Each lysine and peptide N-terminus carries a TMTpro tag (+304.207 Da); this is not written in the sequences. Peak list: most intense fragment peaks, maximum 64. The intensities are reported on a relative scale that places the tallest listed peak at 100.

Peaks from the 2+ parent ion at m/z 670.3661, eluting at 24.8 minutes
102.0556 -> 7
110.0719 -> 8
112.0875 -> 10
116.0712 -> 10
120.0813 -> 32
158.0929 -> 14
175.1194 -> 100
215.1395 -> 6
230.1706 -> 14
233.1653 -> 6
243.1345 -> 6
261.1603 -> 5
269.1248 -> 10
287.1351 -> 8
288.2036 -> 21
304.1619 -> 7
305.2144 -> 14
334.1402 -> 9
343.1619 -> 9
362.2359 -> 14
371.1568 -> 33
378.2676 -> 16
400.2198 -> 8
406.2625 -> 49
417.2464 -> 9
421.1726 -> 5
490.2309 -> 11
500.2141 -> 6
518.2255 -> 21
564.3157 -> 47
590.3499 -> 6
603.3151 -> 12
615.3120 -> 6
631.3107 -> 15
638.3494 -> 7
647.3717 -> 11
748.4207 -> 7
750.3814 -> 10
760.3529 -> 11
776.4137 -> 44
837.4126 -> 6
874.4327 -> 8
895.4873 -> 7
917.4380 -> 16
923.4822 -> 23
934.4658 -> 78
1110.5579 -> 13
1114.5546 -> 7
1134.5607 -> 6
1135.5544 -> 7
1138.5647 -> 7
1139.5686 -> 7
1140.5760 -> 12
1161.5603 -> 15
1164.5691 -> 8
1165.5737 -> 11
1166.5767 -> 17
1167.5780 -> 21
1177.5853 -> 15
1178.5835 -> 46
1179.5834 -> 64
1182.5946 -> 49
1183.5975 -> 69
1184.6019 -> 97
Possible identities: {"TPSGEFLER": "99%"}
Modifications: only the fixed ones | Calculated monoisotopic mass: 1338.7104 Da | Intensity explained: 49% | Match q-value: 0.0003 | From protein: FAS-associated factor 1 (Faf1, P54731) | Protein positions: 579-587 | Neutral mass: 1338.718 Da | Order not fixed by the main ion series: none
What each peak is: immonium E at 102.0556 | immonium R-NH3 at 112.0875 | immonium F at 120.0813 | y1-NH3 at 158.0929 | y1 at 175.1194 | y2-NH3 at 287.1351 | y2 at 304.1619 | whole tag at 305.2144 | internal-GEF at 334.1402 | internal-PSGE at 371.1568 | a1 at 378.2676 | y3-NH3 at 400.2198 | b1 at 406.2625 | y3 at 417.2464 | internal-SGEF at 421.1726 | internal-PSGEF at 518.2255 | y4 at 564.3157 | b3 at 590.3499 | internal-PSGEFL at 631.3107 | b4 at 647.3717 | a5 at 748.4207 | y6 at 750.3814 | b5 at 776.4137 | y7 at 837.4126 | a6 at 895.4873 | y8-NH3 at 917.4380 | b6 at 923.4822 | y8 at 934.4658

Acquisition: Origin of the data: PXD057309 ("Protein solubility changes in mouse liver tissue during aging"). The specimen is from Mus musculus. Proteins were subjected to digestion with trypsin. Setup: Orbitrap Exploris 480, HCD.